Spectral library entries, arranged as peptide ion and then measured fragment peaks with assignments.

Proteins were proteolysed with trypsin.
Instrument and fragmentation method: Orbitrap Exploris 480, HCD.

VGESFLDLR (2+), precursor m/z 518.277
101.071 0.07
102.055 0.34 imm. E
104.054 0.06
110.071 0.23
120.081 0.23 imm. F
129.065 0.06
129.102 0.43 a2
130.086 0.05
133.043 0.11
136.075 0.08
141.066 0.04
147.077 0.05
147.113 0.07
157.097 0.45 b2
159.076 0.09 GE-CO internal
173.128 0.10
175.119 0.18 y1
178.064 0.05
187.071 0.17 GE internal
199.071 0.05 ES-H2O internal
201.123 0.13
207.113 0.04 SF-CO internal
209.104 0.05
213.087 0.04
217.081 0.04 ES internal
235.107 0.06 SF internal
241.081 0.04
244.092 0.04
258.144 0.06 a3
274.102 0.06 GES internal
286.139 0.13 b3
288.202 0.54 y2
299.060 0.06
361.198 0.31
403.228 0.19 y3
516.314 0.21 y4
557.283 0.04
573.219 0.04
574.235 0.04
596.805 0.04
597.304 0.04
640.325 0.06
640.823 0.07
641.316 0.06
663.384 0.29 y5
690.844 0.06
691.344 0.11
712.348 0.05
713.352 0.06
721.315 0.04
746.368 0.04
750.413 0.61 y6
778.374 0.06
783.381 0.07
784.391 0.09
819.376 0.04
836.389 0.08
861.437 0.06 b8
879.454 0.29 y7
918.465 0.11 y8-H2O
919.451 0.06 y8-NH3
921.450 0.06
923.428 0.14
936.476 1.00 y8
Posterior probability: 99%

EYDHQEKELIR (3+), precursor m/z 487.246
101.071 0.05 imm. Q
102.055 0.32 a1
110.071 0.29 imm. H
129.102 0.69
130.087 0.06
136.076 0.15 imm. Y
147.113 0.08
171.112 0.04
175.119 0.20 y1
201.124 0.07
229.118 0.12
240.134 0.07
241.082 0.06
247.108 0.18
249.098 0.05
249.144 0.03
253.093 0.07 DH internal
259.092 0.07
265.118 0.16 a2
275.102 0.04 b2-H2O
288.203 0.11 y2
300.156 0.03
329.716 0.05 y5++
349.167 0.16
351.533 0.06 y8+++
358.160 0.05
388.135 0.04
401.287 0.21 y3
444.233 0.04
445.292 0.04
449.256 0.08 y7-H2O++
449.755 0.09 y7-NH3++
458.268 0.04 y7++
475.236 0.16
481.240 1.00 precursor-H2O+++
497.283 0.05
499.190 0.04
512.215 0.05
521.215 0.07 b8-H2O++
523.780 0.06
524.278 0.09
524.519 0.04
526.796 0.19 y8++
527.188 0.06 b4-H2O
530.329 0.31 y4
538.275 0.03
560.317 0.05
575.306 0.05 y9-H2O++
575.798 0.05 y9-NH3++
580.327 0.04
584.309 0.21 y9++
600.273 0.05
627.306 0.06
631.352 0.04
655.241 0.08 b5-H2O
656.233 0.04 b5-NH3
658.425 0.05 y5
665.843 0.11 y10++
673.360 0.14
697.323 0.05
784.287 0.12 b6-H2O
787.466 0.06 y6
915.525 0.07 y7
918.467 0.03
Posterior probability: 99%

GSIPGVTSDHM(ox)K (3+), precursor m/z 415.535
101.071 0.08
102.055 0.24
110.071 0.19 imm. H
114.055 0.05
117.066 0.08 a2
120.081 0.25
127.087 0.07
129.102 1.00 y1-H2O
130.086 0.10 y1-NH3
136.076 0.10
145.061 0.07 b2
147.113 0.13 y1
155.081 0.47
173.128 0.11
175.118 0.08
187.144 0.32
189.087 0.06
197.129 0.08
212.139 0.07
226.118 0.10
226.154 0.07
230.150 0.06 a3
240.134 0.21 b3-H2O
244.129 0.07
254.150 0.17 PGV internal
294.147 0.08 y2
303.214 0.05
308.491 0.08
329.823 0.25 y9+++
344.974 0.07
387.735 0.24
409.032 0.06
409.233 0.06
412.226 0.13
431.205 0.09 y3
436.234 0.05
445.702 0.09 y8++
451.781 0.12
453.228 0.09
462.232 0.33 y9-CH4SO++
466.656 0.06
485.224 0.14 y9-H2O++
494.230 0.81 y9++
509.295 0.16
522.298 0.07
530.346 0.08
557.261 0.06
564.808 0.10
573.816 0.10
605.274 0.07
617.330 0.22
633.261 0.10 y5
646.364 0.09
651.846 0.06
652.327 0.08
660.847 0.43
670.315 0.15 y6-CH4SO
677.413 0.08
734.313 0.28 y6
757.435 0.10
774.461 0.51
826.404 0.16 y8-CH4SO
833.373 0.07 y7
890.402 0.25 y8
Posterior probability: 99%

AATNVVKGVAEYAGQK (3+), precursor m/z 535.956
101.071 0.08 imm. Q
102.055 0.21 imm. E
110.071 0.18
115.086 0.70 a2
120.081 0.25
129.066 0.08 AG internal
129.102 1.00 y1-H2O
130.086 0.07 y1-NH3
136.076 0.31 imm. Y
143.081 0.49 b2
147.113 0.18 y1
173.092 0.11 AT internal
173.128 0.11
175.119 0.19
186.123 0.10 KG internal
187.143 0.12
201.087 0.07 AE internal
201.123 0.16
214.117 0.10 NV internal
216.097 0.26 TN internal
226.119 0.06 b3-H2O
228.170 0.08 VK internal
244.129 0.11 b3
244.165 0.12
313.187 0.07 NVV internal
315.165 0.24 y3-NH3
332.193 0.20 y3
397.747 0.07
403.230 0.25 y4
434.218 0.08
444.749 0.13
457.242 0.07 b5
480.266 0.17
485.761 0.09
486.262 0.09
506.275 0.14
524.278 0.07
525.781 0.29 y10++
526.768 0.17
529.959 0.15 precursor-H2O+++
566.293 0.38 y5
571.274 0.10
575.316 0.26 y11++
596.802 0.09
624.850 0.23 y12++
646.366 0.44
673.363 0.07 y13-NH3++
677.333 0.12
681.871 0.36 y13++
695.335 0.29 y6
723.882 0.07 y14-NH3++
732.395 0.62 y14++
741.426 0.11 b8
766.371 0.51 y7
767.914 0.17 y15++
813.367 0.07
865.443 0.08 y8
871.452 0.19
873.462 0.07
888.485 0.11
922.461 0.56 y9
972.499 0.10
1050.556 0.22 y10
1149.624 0.11 y11
Posterior probability: 99%

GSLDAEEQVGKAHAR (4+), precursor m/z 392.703
101.071 0.12 imm. Q
102.055 0.32 imm. E
110.071 0.19 imm. H
115.050 0.07
117.066 0.18 a2
120.080 0.23
129.066 0.08
129.102 0.67
136.075 0.25
141.066 0.07
145.060 0.15 b2
147.113 0.10
149.008 0.06
149.023 1.00
159.076 0.19
167.034 0.29
173.092 0.06
173.128 0.12
175.119 0.13 y1
183.113 0.12
186.087 0.06
186.124 0.07
187.071 0.16
187.144 0.07
201.087 0.06
201.110 0.09
229.119 0.11
240.134 0.11 b3-H2O
246.156 0.07 y2
306.852 0.08
320.188 0.24 y6++
354.853 0.30
369.722 0.22 y7++
383.216 0.09 y3
388.464 0.08
401.215 0.06
423.898 0.14
424.744 0.09
425.238 0.17 y8-NH3++
433.750 0.06 y8++
449.243 0.09
450.749 0.07
454.249 0.17 y4
461.596 0.17
463.244 0.27
465.769 0.08
466.267 0.17
480.266 0.11
481.251 0.06
489.269 0.17 y9-H2O++
491.767 0.07
492.261 0.07
495.270 0.09
498.272 0.18 y9++
515.794 0.06
530.788 0.12
531.282 0.06
531.775 0.06
553.790 0.13 y10-H2O++
562.792 0.23 y10++
598.311 0.21 y11++
639.373 0.16 y6
655.823 0.18 y12++
738.440 0.06 y7
Posterior probability: 99%